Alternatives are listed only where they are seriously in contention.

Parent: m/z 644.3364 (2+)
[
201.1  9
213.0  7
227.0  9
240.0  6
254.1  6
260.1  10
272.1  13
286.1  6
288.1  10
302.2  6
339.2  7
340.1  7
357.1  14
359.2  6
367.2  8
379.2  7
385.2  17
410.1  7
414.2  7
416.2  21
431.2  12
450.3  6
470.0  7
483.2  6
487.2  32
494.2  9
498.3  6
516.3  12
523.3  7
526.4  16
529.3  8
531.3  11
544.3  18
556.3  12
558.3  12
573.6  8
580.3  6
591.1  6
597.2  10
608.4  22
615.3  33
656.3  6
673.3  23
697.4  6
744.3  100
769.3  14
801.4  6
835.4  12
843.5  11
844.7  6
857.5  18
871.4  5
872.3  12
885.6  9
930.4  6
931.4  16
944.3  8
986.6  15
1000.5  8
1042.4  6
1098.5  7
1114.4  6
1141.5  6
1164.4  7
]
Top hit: TAEEIEQAQLR
How sure: 99%
Lower-ranked matches: -
Molecular formula: C53H90N16O21
Monoisotopic mass: 1286.6466 Da
Matched intensity: 47%
Bond coverage: 8 of 10
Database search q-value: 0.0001
Measured neutral mass: 1286.658 Da
Order not fixed by the main ion series: T1-A2, L10-R11
Annotation:
- 288.1: y2
- 302.2: b3
- 414.2: b4-NH3
- 416.2: y3
- 431.2: b4
- 487.2: y4
- 516.3: a5
- 544.3: b5
- 558.3: y9(2+)
- 615.3: y5
- 673.3: b6
- 744.3: y6
- 801.4: b7
- 857.5: y7
- 872.3: b8
- 986.6: y8
- 1000.5: b9
- 1098.5: y9-NH3

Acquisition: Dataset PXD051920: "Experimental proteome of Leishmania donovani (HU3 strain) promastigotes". The biological material was derived from Leishmania donovani. Sample details: strain: HU3; material: promastigote cells; time: mid-logarithmic growth phase; medium: RPMI with 10% fetal bovine serum and hemin. The protease here was trypsin. The experiment used LTQ Orbitrap Velos as its mass spectrometer. Fragment tolerance: 0.5 m/z.